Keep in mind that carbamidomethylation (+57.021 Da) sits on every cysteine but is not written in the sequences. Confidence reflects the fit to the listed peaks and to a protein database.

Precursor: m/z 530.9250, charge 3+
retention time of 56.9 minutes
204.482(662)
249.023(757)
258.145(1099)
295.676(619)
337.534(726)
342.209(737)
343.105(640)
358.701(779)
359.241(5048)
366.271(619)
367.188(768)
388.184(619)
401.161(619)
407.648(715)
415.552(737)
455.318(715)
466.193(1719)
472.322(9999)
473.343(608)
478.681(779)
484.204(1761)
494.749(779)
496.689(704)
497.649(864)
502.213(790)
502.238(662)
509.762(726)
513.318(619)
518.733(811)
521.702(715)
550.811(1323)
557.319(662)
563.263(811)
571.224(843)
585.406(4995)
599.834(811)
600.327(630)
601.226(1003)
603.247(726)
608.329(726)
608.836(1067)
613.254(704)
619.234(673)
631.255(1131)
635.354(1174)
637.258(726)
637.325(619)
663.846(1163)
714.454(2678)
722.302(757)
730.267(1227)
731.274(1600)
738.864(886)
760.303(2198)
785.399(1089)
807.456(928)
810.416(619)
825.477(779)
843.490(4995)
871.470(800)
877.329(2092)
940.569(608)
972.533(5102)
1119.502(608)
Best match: DMEDKEEELLLAR
Match confidence: 0.99
Mods: none | Chemical formula: C66H111N17O26S | Monoisotopic mass: 1589.7607 Da | Matched intensity: 54% | Cleavages seen: 8 of 12 | Measured neutral mass: 1589.753 Da | Order not shown by the fragments: D1-E3, L11-R13
Ions assigned: 359.241 -> y3 +LAR | 472.322 -> y4 +L | 585.406 -> y5 +L | 714.454 -> y6 +E | 843.490 -> y7 +E | 972.533 -> y8 +E | 550.811 -> y9++ +K | 608.329 -> y10++ +D | 619.234 -> b5 | 877.329 -> b7 +EE | 342.209 -> y3-NH3 | 825.477 -> y7-H2O | 663.846 -> y11-H2O++ | 601.226 -> b5-H2O | 730.267 -> b6-H2O | 258.145 -> int KE | 502.213 -> int EDKE | 608.836 -> y10++ isotope

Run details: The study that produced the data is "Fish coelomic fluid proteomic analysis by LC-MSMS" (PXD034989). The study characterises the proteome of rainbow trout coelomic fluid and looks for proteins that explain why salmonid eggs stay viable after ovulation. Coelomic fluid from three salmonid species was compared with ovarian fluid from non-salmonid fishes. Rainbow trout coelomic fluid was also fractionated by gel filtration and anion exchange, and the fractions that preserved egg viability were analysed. Proteins were subjected to digestion with trypsin. MS instrument: timsTOF Pro.